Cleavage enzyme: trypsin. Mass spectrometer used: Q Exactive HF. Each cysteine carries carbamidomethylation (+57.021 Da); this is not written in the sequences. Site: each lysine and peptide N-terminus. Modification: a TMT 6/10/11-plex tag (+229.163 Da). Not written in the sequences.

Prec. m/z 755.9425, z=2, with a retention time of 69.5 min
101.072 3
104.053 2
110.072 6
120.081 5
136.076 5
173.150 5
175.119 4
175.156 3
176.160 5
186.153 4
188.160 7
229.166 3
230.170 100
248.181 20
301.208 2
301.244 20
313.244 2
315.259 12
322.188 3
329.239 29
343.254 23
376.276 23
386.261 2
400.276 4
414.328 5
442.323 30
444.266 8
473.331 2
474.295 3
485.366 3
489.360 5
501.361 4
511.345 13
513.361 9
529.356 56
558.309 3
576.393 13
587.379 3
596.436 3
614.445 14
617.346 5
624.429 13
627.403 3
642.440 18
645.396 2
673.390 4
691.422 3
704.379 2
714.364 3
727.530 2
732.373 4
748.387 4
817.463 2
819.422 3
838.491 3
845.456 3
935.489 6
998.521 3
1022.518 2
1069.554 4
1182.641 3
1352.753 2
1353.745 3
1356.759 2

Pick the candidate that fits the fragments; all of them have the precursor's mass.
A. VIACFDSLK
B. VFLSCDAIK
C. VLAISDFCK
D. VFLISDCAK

Option A, VIACFDSLK. Number of matched b and y ions: 14 for A, 5 for B, 7 for C and 3 for D.

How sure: very high
Annotated peaks: y1 +K at 376.28, y2 +L at 489.36, y3 +S at 576.39, y4 +D at 691.42, y5 +F at 838.49, y6 +C at 998.52, y7 +A at 1069.55, y8 +I at 1182.64, b1 +V at 329.24, b2 +I at 442.32, b3 +A at 513.36, b4 +C at 673.39, b6 +FD at 935.49, b7 +S at 1022.52, a1 at 301.24, a2 at 414.33, a3 at 485.37, a4 at 645.40, Imm-F at 120.08, intact tag at 230.17